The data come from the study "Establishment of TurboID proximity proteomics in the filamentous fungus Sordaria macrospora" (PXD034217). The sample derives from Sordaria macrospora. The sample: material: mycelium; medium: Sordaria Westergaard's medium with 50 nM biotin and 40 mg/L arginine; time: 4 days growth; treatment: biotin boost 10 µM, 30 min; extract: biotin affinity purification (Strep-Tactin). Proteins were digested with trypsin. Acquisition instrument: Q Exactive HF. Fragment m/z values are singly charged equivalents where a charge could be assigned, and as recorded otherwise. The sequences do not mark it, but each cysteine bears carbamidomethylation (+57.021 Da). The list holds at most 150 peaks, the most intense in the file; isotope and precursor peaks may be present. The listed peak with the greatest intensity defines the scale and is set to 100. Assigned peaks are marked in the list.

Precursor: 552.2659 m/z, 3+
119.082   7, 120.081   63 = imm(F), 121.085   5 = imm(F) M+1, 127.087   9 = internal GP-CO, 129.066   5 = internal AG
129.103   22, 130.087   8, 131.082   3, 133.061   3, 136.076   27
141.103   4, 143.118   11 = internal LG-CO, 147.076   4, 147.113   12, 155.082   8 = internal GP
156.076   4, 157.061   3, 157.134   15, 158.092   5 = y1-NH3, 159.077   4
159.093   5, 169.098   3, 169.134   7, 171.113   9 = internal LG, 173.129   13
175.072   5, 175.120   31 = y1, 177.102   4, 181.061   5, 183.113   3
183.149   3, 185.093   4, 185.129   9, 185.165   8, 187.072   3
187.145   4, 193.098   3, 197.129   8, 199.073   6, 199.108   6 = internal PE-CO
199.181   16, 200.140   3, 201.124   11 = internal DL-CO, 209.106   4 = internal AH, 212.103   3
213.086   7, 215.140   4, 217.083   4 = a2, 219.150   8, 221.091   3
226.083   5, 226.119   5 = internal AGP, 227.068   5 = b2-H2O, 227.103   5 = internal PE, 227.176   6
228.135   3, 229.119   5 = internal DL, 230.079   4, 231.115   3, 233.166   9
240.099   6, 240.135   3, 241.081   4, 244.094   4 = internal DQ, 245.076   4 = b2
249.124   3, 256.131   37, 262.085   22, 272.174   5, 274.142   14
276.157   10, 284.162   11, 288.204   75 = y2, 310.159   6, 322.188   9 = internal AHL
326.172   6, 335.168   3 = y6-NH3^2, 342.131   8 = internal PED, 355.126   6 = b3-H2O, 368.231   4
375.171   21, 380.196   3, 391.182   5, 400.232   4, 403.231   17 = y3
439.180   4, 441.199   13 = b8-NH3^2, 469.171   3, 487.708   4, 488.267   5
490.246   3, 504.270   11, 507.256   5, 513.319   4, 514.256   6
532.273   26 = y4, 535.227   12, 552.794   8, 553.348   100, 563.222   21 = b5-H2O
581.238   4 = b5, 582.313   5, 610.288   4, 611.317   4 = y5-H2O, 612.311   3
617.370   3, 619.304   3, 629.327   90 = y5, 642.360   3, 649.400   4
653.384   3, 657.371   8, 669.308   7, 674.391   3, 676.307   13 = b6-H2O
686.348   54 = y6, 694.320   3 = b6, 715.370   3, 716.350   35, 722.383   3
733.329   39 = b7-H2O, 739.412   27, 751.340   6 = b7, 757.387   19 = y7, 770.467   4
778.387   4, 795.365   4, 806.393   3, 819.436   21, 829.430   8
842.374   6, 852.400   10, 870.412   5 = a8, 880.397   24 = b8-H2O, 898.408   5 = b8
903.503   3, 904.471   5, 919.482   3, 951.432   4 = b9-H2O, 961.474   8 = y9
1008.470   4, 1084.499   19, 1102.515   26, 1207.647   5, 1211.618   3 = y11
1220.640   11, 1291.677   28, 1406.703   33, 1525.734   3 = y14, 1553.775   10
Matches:
- EDQAHLGFAGPEDLR, 99%
Modifications: none
Chemical formula: C71H107N21O25
Calculated mass: 1653.7747 Da
Mass error: +0.7 ppm
Share of listed intensity explained: 41%
Cleavages seen: 13 of 14
From protein: NAD(+) diphosphatase (SMACR_06704, A0A8S8ZWD5)
Protein positions: 84-98
Species: Sordaria macrospora